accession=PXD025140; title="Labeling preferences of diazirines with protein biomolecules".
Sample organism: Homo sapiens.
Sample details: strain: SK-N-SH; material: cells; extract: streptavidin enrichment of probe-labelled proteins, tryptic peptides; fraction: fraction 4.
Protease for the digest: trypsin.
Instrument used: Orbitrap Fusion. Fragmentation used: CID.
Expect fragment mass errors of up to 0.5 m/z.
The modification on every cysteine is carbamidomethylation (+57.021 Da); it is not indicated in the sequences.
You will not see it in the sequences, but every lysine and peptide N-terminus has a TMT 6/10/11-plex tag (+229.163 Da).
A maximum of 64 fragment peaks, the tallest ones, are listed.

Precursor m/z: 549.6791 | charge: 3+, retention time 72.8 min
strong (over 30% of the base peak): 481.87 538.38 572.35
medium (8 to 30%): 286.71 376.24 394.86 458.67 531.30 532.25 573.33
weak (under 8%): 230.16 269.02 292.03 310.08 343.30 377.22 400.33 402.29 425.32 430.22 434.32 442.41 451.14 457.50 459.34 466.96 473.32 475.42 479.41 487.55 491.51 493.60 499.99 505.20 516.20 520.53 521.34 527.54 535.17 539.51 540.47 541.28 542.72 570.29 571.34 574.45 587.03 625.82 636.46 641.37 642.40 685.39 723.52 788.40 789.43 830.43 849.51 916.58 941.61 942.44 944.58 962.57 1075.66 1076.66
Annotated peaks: y1 at 376.24 | y2 at 475.42 | y4 at 685.39 | b3 at 473.32 | b6 at 849.51 | b6²⁺ at 425.32 | b7 at 962.57 | b7²⁺ at 481.87 | b9²⁺ at 587.03 | y3²⁺ or b4²⁺ at 286.71 | y7²⁺ or b8²⁺ at 538.38 | y3 or b4 at 572.35 | y1 M+1 at 377.22
Best match: AATVYNLLPVK - secure
Mass error: -1.1 ppm
Matched intensity: 58%
Bond coverage: 5 of 10
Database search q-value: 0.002
Taxon: Bos taurus
Neutral mass: 1646.015 Da
Peptide ends: one end was not made by the enzyme